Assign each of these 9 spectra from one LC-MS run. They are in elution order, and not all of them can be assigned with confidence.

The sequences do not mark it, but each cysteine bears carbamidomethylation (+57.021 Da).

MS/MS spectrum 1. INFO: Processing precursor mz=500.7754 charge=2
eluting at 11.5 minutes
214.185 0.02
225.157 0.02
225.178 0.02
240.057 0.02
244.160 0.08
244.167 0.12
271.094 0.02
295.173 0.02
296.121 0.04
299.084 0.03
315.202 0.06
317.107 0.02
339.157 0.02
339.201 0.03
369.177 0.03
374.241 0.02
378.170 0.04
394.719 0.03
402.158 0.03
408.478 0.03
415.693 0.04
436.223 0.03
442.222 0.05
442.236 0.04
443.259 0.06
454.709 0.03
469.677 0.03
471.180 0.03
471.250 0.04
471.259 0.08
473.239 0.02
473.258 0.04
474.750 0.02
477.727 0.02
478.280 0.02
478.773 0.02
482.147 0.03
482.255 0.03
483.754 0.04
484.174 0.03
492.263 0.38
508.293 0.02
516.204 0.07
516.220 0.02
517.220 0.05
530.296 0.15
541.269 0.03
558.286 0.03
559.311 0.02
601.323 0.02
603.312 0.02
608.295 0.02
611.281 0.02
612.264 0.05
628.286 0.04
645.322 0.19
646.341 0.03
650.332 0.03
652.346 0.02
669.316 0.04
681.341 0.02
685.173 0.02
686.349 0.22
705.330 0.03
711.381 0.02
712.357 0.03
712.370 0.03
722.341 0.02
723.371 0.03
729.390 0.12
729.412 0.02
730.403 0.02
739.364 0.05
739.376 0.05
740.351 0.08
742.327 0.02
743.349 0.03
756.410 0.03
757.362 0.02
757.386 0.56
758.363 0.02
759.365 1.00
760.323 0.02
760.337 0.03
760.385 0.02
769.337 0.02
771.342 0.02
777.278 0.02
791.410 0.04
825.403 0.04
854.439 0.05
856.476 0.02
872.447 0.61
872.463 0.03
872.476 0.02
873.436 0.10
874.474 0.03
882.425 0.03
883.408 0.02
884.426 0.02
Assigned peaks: 244.17: y2 +PK, 315.20: y3 +A, 443.26: y4 +Q, 530.30: y5 +S, 645.32: y6 +D, 759.37: y7 +N, 872.45: y8 +L, 471.26: b4, 558.29: b5 +S, 686.35: b6 +Q, 757.39: b7 +A, 854.44: b8 +P, 628.29: y6-NH3, 742.33: y7-NH3, 225.16: b2-NH3, 339.20: b3-NH3, 541.27: b5-NH3, 669.32: b6-NH3, 739.38: b7-H2O, 740.35: b7-NH3, 729.39: a7, 492.26: parent-NH3++, 317.11: int(NDS)
Rank 1: KLNDSQAPK (99%)
Mods: none
Elemental formula: C42H73N13O15
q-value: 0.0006

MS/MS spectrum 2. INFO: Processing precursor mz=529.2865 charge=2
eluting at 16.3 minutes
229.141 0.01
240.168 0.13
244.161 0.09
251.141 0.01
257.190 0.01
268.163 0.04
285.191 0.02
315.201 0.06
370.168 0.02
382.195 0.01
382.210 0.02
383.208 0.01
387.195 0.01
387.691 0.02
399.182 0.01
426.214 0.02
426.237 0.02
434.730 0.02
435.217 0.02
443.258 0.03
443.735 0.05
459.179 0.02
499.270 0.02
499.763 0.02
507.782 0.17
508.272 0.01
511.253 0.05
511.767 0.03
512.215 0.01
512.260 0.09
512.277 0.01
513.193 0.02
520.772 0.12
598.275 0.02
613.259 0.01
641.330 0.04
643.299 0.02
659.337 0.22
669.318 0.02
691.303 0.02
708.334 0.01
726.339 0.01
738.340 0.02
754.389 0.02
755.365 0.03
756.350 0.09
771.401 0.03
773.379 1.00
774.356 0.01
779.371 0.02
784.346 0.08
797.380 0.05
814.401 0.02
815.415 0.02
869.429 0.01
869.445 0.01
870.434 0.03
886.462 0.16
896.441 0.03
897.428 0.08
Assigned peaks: 244.16: y2 +PK, 315.20: y3 +A, 443.26: y4 +Q, 659.34: y6 +ES, 773.38: y7 +N, 387.20: y7++, 886.46: y8 +L, 443.74: y8++, 285.19: b2 +[Carbamyl]-KL, 814.40: b7, 426.24: y4-NH3, 512.28: y5-H2O, 641.33: y6-H2O, 755.37: y7-H2O, 756.35: y7-NH3, 869.43: y8-NH3, 434.73: y8-H2O++, 435.22: y8-NH3++, 268.16: b2-NH3, 382.21: b3-NH3, 511.25: b4-NH3, 598.28: b5-NH3, 726.34: b6-NH3, 797.38: b7-NH3, 520.77: parent-NH3++, 459.18: int(NESQ)
Rank 1: [Carbamyl]-KLNESQAPK (85%); or K[Carbamyl]LNESQAPK (5%)
Same sequence; the site is what is uncertain.
Mods: carbamylation on the N-terminus
Elemental formula: C44H76N14O16

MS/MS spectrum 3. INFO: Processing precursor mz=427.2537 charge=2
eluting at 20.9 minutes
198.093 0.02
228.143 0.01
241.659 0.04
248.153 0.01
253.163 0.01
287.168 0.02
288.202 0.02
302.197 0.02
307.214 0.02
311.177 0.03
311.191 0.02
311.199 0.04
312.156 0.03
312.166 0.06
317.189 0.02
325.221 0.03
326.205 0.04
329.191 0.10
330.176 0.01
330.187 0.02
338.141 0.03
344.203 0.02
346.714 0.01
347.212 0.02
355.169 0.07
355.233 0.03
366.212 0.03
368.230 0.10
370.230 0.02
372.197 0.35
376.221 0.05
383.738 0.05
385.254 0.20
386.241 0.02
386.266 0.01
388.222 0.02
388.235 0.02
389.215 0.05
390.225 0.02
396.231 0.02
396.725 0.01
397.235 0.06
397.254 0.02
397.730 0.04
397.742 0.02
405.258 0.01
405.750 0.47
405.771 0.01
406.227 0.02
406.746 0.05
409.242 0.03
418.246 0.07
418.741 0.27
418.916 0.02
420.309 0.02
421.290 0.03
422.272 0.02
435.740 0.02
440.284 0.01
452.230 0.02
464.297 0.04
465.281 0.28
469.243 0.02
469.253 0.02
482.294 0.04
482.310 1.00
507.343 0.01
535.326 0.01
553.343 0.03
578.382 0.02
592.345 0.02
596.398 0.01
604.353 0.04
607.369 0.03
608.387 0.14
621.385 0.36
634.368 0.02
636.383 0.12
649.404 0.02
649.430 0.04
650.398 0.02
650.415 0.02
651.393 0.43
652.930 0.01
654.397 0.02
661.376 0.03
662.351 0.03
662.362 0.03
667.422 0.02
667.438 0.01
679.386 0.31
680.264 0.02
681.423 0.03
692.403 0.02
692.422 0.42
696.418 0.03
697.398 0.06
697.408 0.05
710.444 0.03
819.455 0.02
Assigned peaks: 288.20: y2 +LR, 385.25: y3 +P, 482.31: y4 +P, 241.66: y4++, 355.23: y6++ +AR, 372.20: b3 +[Carbamyl]-TAR, 469.25: b4 +P, 679.39: b6 +PL, 368.23: y3-NH3, 464.30: y4-H2O, 465.28: y4-NH3, 621.39: y5-NH3, 311.19: y5-NH3++, 692.42: y6-NH3, 346.71: y6-NH3++, 355.17: b3-NH3, 452.23: b4-NH3, 661.38: b6-H2O, 662.36: b6-NH3, 344.20: a3, 651.39: a6, 418.25: parent-H2O++, 418.74: parent-NH3++, 228.14: int(AR)
Rank 1: [Carbamyl]-TARPPLR (90%)
Mods: carbamylation on the N-terminus
Elemental formula: C36H64N14O10
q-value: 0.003

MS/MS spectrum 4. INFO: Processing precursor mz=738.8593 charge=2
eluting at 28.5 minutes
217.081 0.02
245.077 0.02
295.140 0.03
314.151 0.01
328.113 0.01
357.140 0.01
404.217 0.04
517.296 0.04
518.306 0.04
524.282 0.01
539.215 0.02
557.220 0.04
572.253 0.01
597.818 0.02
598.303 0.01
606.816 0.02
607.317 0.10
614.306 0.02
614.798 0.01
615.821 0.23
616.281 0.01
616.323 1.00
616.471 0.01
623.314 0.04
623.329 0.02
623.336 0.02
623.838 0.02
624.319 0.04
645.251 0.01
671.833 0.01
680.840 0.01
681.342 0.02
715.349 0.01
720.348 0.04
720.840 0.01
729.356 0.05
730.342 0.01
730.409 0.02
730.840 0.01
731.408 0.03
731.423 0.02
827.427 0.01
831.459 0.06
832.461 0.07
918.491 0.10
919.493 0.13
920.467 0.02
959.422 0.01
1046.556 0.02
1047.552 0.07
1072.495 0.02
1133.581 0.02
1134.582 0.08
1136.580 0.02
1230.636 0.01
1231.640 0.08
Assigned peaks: 404.22: y4, 517.30: y5 +L, 730.41: y7 +NV, 831.46: y8 +T, 918.49: y9 +S, 1046.56: y10 +Q, 1133.58: y11 +S, 623.84: y12++ +L, 681.34: y13++ +D, 730.34: parent-NH3++, 730.84: parent-NH3++ isotope, 832.46: y8 isotope
Rank 1: DDLSQSTNVLGEAK (40%)

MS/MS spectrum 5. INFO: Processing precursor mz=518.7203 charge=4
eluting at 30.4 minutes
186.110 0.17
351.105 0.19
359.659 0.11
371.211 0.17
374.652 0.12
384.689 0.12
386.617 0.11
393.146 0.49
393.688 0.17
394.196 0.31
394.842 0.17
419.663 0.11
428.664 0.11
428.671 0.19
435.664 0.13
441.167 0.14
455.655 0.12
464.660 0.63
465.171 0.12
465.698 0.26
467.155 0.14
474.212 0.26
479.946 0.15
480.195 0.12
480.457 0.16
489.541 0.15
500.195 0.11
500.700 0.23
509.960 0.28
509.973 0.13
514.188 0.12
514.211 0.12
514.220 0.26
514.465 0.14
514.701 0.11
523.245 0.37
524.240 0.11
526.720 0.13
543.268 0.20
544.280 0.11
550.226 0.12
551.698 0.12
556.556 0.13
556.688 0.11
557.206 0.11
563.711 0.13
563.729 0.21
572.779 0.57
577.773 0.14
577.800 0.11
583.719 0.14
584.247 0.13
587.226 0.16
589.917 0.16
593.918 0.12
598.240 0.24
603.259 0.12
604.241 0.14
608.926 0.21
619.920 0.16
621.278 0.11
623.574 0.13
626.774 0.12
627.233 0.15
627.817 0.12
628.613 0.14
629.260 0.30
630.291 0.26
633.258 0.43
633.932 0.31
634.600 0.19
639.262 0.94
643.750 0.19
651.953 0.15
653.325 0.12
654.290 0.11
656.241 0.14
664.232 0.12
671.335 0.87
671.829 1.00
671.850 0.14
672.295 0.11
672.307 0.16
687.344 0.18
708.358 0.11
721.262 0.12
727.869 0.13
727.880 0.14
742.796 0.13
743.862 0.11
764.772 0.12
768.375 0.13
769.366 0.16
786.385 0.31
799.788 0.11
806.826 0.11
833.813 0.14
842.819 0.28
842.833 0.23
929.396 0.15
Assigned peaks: no ion series assigned
Rank 1: no peptide assigned

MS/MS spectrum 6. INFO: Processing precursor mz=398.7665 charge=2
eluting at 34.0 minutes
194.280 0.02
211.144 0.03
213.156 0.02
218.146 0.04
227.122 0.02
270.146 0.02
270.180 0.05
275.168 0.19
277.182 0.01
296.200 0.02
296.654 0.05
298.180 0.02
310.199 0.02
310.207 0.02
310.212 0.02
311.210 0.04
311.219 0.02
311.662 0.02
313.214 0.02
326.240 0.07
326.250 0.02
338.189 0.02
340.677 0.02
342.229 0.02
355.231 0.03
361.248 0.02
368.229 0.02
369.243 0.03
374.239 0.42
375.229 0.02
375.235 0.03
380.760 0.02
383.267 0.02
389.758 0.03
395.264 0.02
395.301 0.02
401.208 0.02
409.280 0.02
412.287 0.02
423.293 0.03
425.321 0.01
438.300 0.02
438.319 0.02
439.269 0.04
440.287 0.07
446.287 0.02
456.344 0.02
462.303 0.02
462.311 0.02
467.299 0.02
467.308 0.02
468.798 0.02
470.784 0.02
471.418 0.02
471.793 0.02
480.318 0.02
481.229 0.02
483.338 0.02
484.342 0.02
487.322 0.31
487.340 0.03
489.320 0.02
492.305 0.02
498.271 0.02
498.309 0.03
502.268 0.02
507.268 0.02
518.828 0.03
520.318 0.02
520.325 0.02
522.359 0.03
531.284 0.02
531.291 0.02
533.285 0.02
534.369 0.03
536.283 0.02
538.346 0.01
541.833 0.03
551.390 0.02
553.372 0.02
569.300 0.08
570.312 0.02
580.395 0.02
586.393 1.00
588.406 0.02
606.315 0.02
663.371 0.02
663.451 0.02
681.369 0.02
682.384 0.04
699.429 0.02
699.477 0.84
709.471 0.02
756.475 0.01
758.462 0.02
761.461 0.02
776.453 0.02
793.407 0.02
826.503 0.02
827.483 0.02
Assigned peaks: 218.15: y2 +AK, 275.17: y3 +G, 374.24: y4 +V, 487.32: y5 +I, 586.39: y6 +V, 699.48: y7 +L, 211.14: b2 +PL, 310.21: b3 +V, 423.29: b4 +I, 522.36: b5 +V, 395.30: a4, 389.76: parent-H2O++, 270.18: int(IVG), 326.24: int(LVI)
Rank 1: PLVIVGAK (98%)
Mods: none
Elemental formula: C38H69N9O9
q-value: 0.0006

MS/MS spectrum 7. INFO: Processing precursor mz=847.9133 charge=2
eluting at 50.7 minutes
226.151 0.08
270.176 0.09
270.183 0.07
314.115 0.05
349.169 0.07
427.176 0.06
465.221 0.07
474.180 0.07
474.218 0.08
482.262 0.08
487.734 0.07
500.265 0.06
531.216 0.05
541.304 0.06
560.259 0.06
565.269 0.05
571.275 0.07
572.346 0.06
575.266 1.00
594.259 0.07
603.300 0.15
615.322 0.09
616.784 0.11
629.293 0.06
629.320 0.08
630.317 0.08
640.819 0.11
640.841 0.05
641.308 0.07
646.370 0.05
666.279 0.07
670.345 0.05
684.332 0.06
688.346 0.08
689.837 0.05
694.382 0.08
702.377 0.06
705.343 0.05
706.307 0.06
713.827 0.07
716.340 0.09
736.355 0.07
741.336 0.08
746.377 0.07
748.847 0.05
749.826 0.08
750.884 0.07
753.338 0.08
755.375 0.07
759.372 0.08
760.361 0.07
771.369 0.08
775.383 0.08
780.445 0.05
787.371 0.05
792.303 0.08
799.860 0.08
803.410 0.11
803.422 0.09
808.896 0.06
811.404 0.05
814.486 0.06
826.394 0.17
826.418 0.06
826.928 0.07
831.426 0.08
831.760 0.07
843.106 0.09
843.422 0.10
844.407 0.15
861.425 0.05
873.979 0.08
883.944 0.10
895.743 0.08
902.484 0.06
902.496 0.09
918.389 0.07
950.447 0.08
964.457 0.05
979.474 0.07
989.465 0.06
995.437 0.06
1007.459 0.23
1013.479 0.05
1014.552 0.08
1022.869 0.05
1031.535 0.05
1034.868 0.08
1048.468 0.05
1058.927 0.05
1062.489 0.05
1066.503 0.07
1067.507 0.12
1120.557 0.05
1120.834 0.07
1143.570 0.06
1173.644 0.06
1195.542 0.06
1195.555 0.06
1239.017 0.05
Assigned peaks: 349.17: y3 +SDK, 575.27: y5 +PE, 688.35: y6 +L, 979.47: y8 +QY, 1066.50: y9 +S, 1195.54: y10 +E, 270.18: b2 +[Carbamyl]-II, 500.27: b4 +TE, 629.32: b5 +E, 716.34: b6 +S, 844.41: b7 +Q, 1007.46: b8 +Y, 1120.56: b9 +L, 670.35: y6-H2O, 482.26: b4-H2O, 826.39: b7-H2O, 989.47: b8-H2O, 474.18: int(EESQ)
Rank 1: [Carbamyl]-IITEESQYLPESDK (90%)
Mods: carbamylation on the N-terminus
Elemental formula: C73H115N17O29
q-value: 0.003

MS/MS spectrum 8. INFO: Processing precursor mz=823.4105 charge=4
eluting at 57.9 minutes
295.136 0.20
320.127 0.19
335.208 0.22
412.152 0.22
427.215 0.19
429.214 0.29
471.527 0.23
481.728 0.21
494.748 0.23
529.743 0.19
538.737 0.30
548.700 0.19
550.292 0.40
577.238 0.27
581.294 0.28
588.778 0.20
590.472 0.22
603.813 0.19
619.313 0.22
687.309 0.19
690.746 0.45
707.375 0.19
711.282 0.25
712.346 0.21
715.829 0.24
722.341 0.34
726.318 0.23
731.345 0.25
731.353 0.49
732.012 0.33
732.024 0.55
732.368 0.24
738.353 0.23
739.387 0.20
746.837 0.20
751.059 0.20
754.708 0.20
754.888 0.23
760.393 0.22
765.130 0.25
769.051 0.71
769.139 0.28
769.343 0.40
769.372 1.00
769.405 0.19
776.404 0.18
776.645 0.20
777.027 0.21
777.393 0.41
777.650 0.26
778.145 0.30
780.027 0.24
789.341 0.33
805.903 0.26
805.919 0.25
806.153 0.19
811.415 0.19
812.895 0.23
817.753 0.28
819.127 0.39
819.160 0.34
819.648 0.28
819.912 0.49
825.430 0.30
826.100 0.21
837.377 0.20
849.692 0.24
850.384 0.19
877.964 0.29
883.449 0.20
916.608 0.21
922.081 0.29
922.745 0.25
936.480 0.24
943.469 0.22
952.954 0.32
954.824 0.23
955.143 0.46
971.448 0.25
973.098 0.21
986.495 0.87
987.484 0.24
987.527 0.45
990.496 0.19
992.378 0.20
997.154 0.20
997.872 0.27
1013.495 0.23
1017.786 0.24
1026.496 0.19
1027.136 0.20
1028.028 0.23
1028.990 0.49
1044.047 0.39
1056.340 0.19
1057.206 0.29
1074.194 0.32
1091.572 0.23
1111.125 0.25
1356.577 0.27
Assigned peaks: no ion series assigned
Rank 1: not identified

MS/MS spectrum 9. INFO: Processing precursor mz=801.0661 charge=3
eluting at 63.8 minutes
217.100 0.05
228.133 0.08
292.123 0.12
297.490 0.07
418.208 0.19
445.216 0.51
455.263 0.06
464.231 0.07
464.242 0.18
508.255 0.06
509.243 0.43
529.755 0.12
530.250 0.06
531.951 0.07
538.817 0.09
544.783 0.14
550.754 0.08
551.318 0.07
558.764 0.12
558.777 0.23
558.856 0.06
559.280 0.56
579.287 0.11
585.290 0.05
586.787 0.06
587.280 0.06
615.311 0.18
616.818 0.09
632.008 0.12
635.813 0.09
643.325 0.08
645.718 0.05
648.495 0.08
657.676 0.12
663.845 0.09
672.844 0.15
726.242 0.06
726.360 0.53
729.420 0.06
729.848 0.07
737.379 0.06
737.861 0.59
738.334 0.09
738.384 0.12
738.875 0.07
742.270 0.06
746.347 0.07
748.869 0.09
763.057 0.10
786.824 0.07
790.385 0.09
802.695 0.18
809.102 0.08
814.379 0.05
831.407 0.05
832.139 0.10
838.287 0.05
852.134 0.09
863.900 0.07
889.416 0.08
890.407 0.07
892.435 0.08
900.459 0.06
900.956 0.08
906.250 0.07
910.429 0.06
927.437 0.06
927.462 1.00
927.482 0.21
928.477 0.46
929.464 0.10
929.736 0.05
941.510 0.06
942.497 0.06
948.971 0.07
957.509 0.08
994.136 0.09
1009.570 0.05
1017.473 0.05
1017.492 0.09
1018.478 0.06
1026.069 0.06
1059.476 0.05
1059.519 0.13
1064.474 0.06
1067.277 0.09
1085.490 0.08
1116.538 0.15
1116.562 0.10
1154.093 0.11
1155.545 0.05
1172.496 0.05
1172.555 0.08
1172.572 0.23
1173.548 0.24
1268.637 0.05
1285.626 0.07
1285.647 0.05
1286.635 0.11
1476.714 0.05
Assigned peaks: 1017.47: y9, 509.24: y9++, 1116.56: y10 +V, 558.78: y10++, 615.31: y11++ +L, 672.84: y12++ +N[Deamidated], 729.85: y13++ +N, 1172.56: b10, 1285.65: b11 +L, 1155.55: b10-NH3, 1268.64: b11-NH3, 1017.49: b18-NH3++, 1018.48: y9 isotope
Rank 1: M[Oxidation]VQEILNVNN[Deamidated]LVGCYKGTFGK (20%); or M[Oxidation]VQEILNVN[Deamidated]NLVGCYKGTFGK (10%); or M[Oxidation]VQEILN[Deamidated]VNNLVGCYKGTFGK (5%)
Same sequence; the site is what is uncertain.

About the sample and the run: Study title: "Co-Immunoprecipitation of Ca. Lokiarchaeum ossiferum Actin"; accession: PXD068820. Sample from Candidatus Lokiarchaeum ossiferum. Conditions of this sample: material: formaldehyde-crosslinked cell lysate; treatment: anti-Lokiactin antibody pull-down; extract: immunoprecipitation, on-bead digest. Protease: trypsin. What were the spectra measured on? timsTOF HT.